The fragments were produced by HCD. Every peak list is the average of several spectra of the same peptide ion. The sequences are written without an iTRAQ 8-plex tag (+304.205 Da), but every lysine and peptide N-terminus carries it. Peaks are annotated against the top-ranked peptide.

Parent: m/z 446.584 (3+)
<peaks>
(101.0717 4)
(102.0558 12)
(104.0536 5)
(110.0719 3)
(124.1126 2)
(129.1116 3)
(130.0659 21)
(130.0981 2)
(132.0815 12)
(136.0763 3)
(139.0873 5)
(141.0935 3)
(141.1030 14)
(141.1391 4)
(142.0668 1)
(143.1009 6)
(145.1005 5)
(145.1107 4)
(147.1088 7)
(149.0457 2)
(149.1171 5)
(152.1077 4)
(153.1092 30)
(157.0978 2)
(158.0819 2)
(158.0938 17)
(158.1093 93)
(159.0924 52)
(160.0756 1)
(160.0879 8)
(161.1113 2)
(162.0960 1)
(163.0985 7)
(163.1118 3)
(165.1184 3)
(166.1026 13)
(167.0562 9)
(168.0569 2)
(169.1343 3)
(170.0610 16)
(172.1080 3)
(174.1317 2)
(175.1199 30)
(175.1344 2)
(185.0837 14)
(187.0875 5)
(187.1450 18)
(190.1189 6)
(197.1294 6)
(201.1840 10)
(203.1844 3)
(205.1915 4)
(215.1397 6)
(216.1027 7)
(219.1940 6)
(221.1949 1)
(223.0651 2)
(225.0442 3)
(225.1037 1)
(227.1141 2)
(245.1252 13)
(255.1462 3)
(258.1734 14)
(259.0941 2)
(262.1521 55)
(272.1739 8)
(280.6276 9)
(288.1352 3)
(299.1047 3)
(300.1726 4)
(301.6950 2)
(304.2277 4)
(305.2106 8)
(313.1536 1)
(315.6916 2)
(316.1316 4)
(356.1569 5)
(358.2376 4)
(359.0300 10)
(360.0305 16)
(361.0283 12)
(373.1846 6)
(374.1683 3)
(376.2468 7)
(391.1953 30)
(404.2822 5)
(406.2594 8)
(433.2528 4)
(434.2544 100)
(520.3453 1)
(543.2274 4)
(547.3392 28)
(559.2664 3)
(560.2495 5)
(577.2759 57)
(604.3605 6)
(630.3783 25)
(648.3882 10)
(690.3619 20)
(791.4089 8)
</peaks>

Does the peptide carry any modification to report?
No reportable modification.

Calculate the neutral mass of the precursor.
The value is 1336.730 Da, the product of (m/z − 1.00728) and 3.

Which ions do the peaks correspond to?
mz,ion
175.1199,y1
262.1521,y2
391.1953,y3
577.2759,y4
690.3619,y5
791.4089,y6
434.2544,b1
547.3392,b2
648.3882,b3
158.0938,y1-NH3
245.1252,y2-NH3
373.1846,y3-H2O
374.1683,y3-NH3
559.2664,y4-H2O
560.2495,y4-NH3
280.6276,y4-NH3++
630.3783,b3-H2O
406.2594,a1
187.1450,int LT-CO
197.1294,int LT-H2O
215.1397,int LT
272.1739,int LW-CO
288.1352,int WE-CO
300.1726,int LW
316.1316,int WE
102.0558,Imm-E
129.1116,Imm-R
159.0924,Imm-W
305.2106,cleaved tag

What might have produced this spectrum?
ELTLWESR (very strong, 99%)